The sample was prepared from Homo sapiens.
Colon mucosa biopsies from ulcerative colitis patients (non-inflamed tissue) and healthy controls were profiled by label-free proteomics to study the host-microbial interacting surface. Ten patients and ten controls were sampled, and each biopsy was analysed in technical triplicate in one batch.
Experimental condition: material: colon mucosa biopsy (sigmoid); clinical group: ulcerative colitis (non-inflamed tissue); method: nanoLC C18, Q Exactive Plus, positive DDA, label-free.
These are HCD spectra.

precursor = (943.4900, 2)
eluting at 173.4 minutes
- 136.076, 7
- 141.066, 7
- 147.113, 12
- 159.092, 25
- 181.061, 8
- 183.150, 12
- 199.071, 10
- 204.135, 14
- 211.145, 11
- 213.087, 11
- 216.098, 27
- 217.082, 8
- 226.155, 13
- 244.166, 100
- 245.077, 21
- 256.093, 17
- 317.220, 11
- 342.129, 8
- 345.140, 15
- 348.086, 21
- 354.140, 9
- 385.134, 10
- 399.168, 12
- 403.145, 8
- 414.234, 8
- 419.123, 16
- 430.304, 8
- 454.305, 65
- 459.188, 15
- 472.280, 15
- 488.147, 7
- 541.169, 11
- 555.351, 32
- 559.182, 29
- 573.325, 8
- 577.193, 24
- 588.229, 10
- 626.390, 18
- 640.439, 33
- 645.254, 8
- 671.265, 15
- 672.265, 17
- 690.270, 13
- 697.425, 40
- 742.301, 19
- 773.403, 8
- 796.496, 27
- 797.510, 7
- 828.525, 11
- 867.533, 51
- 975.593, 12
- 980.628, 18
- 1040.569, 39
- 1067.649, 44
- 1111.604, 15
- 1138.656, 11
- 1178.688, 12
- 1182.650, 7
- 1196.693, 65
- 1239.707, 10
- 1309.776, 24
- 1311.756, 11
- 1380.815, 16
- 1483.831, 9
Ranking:
1. TDEC(cam)AIESIAVAATPIPK (very strong, 99%)
Chemical formula: C81H136N20O29S
Mass error: +8.0 ppm
Bond coverage: 13 of 17
Source protein: Dipeptidyl peptidase 1 (CTSC, P53634)
Organism: Homo sapiens
Measured neutral mass: 1884.965 Da
Residues the ladder does not order: T1-D2, E3-C4, S8-I9, P15-I16
Assignments: 244.166 is y2; 1196.693 is y12; 454.305 is y4; 867.533 is y9; 1067.649 is y11; 697.425 is y7; 555.351 is y5; 559.182 is b5-H2O; 796.496 is y8; 1309.776 is y13; 577.193 is b5; 245.077 is int(DE); 626.390 is y6; 672.265 is b6-H2O; 1380.815 is y14; 226.155 is y2-H2O; 1178.688 is y12-H2O; 147.113 is y1; 183.150 is int(PI-CO); 211.145 is int(PI); 199.071 is b2-H2O; 217.082 is b2; 488.147 is b4-H2O